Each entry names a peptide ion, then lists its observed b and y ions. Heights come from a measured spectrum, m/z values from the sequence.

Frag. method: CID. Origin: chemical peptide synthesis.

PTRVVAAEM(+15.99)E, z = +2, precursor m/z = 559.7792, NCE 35
199.108;1 "b2+"
277.176;13 "b5++"
295.096;42 "y2+"
312.695;1 "b6++"
348.214;9 "b7++"
355.209;7 "b3+"
412.735;8 "b8++"
424.138;18 "y3+"
454.277;19 "b4+"
460.729;1 "y8++"
486.253;100 "b9++"
495.176;25 "y4+"
511.253;3 "y9++"
553.346;56 "b5+"
566.213;5 "y5+"
624.383;46 "b6+"
665.281;8 "y6+"
695.420;54 "b7+"
764.349;3 "y7+"
824.462;58 "b8+"
920.451;4 "y8+"
971.498;8 "b9+"

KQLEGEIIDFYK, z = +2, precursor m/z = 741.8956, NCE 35
257.161;6 "b2+"
310.176;8 "y2+"
370.245;4 "b3+"
456.263;4 "b8++"
457.245;57 "y3+"
464.245;3 "y7++"
499.287;11 "b4+"
513.777;3 "b9++"
556.309;5 "b5+"
557.277;2 "y9++"
572.271;37 "y4+"
587.311;5 "b10++"
613.819;2 "y10++"
668.843;62 "b11++"
677.848;8 "y11++"
685.352;44 "b6+"
798.436;41 "b7+"
911.520;17 "b8+"
927.482;8 "y7+"
984.504;79 "y8+"
1026.547;76 "b9+"
1113.546;60 "y9+"
1173.615;37 "b10+"
1226.630;100 "y10+"
1336.678;32 "b11+"
1354.689;57 "y11+"

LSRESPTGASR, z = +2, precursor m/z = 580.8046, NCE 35
175.119;29 "y1+"
246.132;5 "y5++"
262.151;5 "y2+"
333.188;5 "y3+"
357.224;29 "b3+"
390.210;19 "y4+"
414.714;19 "b8++"
480.746;38 "y9++"
486.267;29 "b4+"
491.257;10 "y5+"
524.263;19 "y10++"
573.299;19 "b5+"
588.310;48 "y6+"
675.342;62 "y7+"
771.400;14 "b7+"
804.385;100 "y8+"
828.421;14 "b8+"
899.458;19 "b9+"
986.490;38 "b10+"

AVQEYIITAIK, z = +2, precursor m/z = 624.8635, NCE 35
260.197;3 "y2+"
299.171;8 "b3+"
331.234;10 "y3+"
411.260;1 "y7++"
428.214;9 "b4+"
432.282;37 "y4+"
539.811;100 "y9++"
545.366;26 "y5+"
589.345;2 "y10++"
591.277;13 "b5+"
658.450;24 "y6+"
704.361;15 "b6+"
817.445;23 "b7+"
821.513;26 "y7+"
918.493;9 "b8+"
950.556;31 "y8+"
989.530;4 "b9+"
1078.614;20 "y9+"
1102.614;20 "b10+"

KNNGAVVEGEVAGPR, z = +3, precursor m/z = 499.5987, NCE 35
175.119;2 "y1+"
200.619;1 "y4++"
250.153;3 "y5++"
272.172;8 "y2+"
292.661;1 "b6++"
329.193;100 "y3+"
342.195;8 "b7++"
343.185;4 "y7++"
357.188;2 "b3+"
400.230;41 "y4+"
406.717;18 "b8++"
407.706;8 "y8++"
414.210;2 "b4+"
435.227;4 "b9++"
457.241;9 "y9++"
485.247;9 "b5+"
542.293;1 "y11++"
549.283;54 "b11++"
570.804;7 "y12++"
584.315;92 "b6+"
613.312;14 "b13++"
627.826;2 "y13++"
628.341;6 "y6+"
661.839;2 "b14++"
683.383;12 "b7+"
684.847;5 "y14++"
685.363;21 "y7+"
812.426;5 "b8+"
814.405;8 "y8+"
998.490;3 "b10+"

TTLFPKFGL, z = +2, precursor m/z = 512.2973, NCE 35
203.103;16 "b2+"
281.173;2 "y5++"
316.187;11 "b3+"
411.250;18 "y7++"
418.239;4 "b7++"
446.750;7 "b8++"
461.773;4 "y8++"
463.255;40 "b4+"
464.287;10 "y4+"
560.308;2 "b5+"
561.340;100 "y5+"
708.408;63 "y6+"
821.492;72 "y7+"
835.471;3 "b7+"
892.493;3 "b8+"

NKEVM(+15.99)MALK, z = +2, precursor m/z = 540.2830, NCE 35
243.145;15 "b2+"
260.197;19 "y2+"
331.234;3 "y3+"
354.693;10 "y6++"
372.188;19 "b3+"
375.170;2 "b6++"
410.688;2 "b7++"
462.274;1 "y4+"
467.230;3 "b8++"
471.256;12 "b4+"
483.262;21 "y8++"
609.310;27 "y5+"
708.378;59 "y6+"
749.332;3 "b6+"
820.369;41 "b7+"
837.421;100 "y7+"
933.453;23 "b8+"

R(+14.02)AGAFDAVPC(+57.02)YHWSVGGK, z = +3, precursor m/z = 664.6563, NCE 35
261.156;2 "y3+"
352.180;4 "b7++"
370.220;1 "b4+"
385.701;1 "y7++"
401.714;2 "b8++"
447.256;2 "y5+"
467.233;1 "y8++"
517.288;1 "b5+"
547.248;2 "y9++"
595.774;100 "y10++"
611.787;2 "b11++"
632.315;14 "b6+"
633.336;8 "y6+"
645.308;5 "y11++"
680.827;4 "y12++"
703.352;28 "b7+"
770.394;4 "y7+"
773.356;3 "b13++"
802.421;47 "b8+"
816.872;2 "b14++"
866.407;2 "b15++"
894.917;2 "b16++"
923.428;2 "b17++"
933.458;4 "y8+"
1093.488;2 "y9+"
1190.541;29 "y10+"

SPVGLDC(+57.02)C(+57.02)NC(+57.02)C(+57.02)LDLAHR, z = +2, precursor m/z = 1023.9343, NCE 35
312.178;7 "y2+"
341.182;2 "b4+"
383.215;17 "y3+"
454.266;5 "b5+"
496.299;46 "y4+"
569.293;17 "b6+"
611.326;19 "y5+"
724.410;8 "y6+"
729.324;2 "b7+"
739.791;17 "y11++"
797.305;12 "y12++"
853.847;8 "y13++"
882.358;100 "y14++"
884.441;17 "y7+"
889.354;2 "b8+"
931.892;50 "y15++"
936.878;1 "b16++"
980.418;17 "y16++"
1003.397;5 "b9+"
1044.471;11 "y8+"
1158.514;17 "y9+"
1163.428;2 "b10+"
1318.545;16 "y10+"
1323.458;3 "b11+"
1436.542;5 "b12+"
1478.576;46 "y11+"
1551.569;29 "b13+"
1593.603;22 "y12+"
1664.654;6 "b14+"
1706.687;2 "y13+"
1735.691;5 "b15+"
1763.708;14 "y14+"
1862.776;1 "y15+"
1872.750;10 "b16+"